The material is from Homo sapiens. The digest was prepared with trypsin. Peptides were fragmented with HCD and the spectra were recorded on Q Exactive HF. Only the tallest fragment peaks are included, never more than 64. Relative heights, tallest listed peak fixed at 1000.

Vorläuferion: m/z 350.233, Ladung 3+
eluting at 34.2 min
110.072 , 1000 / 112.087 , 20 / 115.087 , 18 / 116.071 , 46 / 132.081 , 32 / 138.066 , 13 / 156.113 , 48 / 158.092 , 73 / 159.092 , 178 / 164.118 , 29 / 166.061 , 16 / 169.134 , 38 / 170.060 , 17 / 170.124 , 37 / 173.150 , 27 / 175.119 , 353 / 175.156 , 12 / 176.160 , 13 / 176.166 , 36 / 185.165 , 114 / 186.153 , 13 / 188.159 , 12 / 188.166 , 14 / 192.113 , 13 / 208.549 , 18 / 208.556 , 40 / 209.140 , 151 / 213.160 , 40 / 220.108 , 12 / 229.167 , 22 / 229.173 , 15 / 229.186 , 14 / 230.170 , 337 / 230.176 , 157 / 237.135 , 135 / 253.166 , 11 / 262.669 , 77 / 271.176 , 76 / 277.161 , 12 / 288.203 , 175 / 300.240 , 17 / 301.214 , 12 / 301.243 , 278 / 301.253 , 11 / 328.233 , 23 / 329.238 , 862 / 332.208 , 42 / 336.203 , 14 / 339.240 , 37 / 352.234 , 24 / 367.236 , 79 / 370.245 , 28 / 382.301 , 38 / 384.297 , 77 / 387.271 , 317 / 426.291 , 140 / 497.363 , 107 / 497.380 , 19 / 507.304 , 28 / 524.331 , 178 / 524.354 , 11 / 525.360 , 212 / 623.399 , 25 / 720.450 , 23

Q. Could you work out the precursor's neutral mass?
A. Using (m/z − 1.00728) × 3, the mass is 1047.677 Da.

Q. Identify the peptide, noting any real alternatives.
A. (+229.16)-VPVHVIR (prob. 0.99)

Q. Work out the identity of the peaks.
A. y1 175.12 | y2 288.20 | y3 387.27 | y4 524.33 | y4 2+ 262.67 | y5 623.40 | y6 720.45 | b1 329.24 | b2 426.29 | b3 525.36 | y1-NH3 158.09 | y2-NH3 271.18 | y3-NH3 370.25 | y4-NH3 507.30 | a1 301.24 | a3 497.36 | internal VI-CO 185.17 | internal VH-CO 209.14 | internal VI 213.16 | internal VH 237.14 | internal VHV 336.20 | immonium H 110.07 | immonium R-NH3 112.09 | cleaved tag 230.17

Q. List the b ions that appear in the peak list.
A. b1, b2 and b3.

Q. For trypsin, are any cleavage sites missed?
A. Zero missed sites.